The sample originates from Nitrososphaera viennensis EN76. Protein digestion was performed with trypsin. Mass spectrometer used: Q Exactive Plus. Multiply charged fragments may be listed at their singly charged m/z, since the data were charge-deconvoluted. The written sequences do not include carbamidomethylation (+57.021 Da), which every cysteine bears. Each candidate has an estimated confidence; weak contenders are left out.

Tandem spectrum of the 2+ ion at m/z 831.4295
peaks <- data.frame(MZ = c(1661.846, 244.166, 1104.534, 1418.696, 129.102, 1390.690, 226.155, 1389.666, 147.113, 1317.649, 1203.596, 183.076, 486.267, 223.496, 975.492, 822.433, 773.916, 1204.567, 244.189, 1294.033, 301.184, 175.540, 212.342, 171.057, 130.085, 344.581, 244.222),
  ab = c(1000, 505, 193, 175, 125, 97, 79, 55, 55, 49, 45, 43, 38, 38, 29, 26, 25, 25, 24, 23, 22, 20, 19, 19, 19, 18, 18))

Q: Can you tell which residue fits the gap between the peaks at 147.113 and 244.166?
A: It works out to 97.053, which fits proline (P) (residue mass 97.053).

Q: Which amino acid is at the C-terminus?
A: K = lysine.

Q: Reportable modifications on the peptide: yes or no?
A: Negative.

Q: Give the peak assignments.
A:
* 129.102 = y1-H2O+
* 130.085 = y1-NH3+
* 147.113 = y1+
* 226.155 = y2-H2O+
* 244.166 = y2+
* 486.267 = b4+
* 773.916 = y14++
* 822.433 = prec-H2O++
* 975.492 = b9+
* 1104.534 = b10+
* 1203.596 = b11+
* 1317.649 = b12+
* 1390.690 = a13+
* 1418.696 = b13+
* 1661.846 = prec+

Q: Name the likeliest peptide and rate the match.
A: DTLRGEGFVEVNTPK (0.99)